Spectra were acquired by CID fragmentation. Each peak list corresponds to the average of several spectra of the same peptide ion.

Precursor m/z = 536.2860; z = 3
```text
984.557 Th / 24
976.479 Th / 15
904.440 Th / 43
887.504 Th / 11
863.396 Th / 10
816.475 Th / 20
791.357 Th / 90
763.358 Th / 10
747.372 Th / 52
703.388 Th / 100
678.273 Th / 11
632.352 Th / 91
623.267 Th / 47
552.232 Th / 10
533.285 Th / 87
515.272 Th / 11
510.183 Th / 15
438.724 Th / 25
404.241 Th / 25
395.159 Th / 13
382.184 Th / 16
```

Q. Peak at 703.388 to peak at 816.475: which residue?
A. Observed difference: 113.087. Matching residue: leucine or isoleucine (L/I). Residue mass: 113.084.

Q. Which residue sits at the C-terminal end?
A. Lysine, i.e. K.

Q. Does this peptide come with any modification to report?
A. None to report.

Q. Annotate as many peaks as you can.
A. 395.159 [internal-GEHA]; 404.241 [y4]; 515.272 [y5-H2O]; 533.285 [y5]; 552.232 [b5]; 623.267 [b6]; 632.352 [y6]; 703.388 [y7]; 747.372 [y15^2]; 763.358 [a8]; 791.357 [b8]; 816.475 [y8]; 887.504 [y9]; 904.440 [b9]; 984.557 [y10]

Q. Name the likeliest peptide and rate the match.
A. LDGEHAPALAVEGSLK
Posterior probability: 99%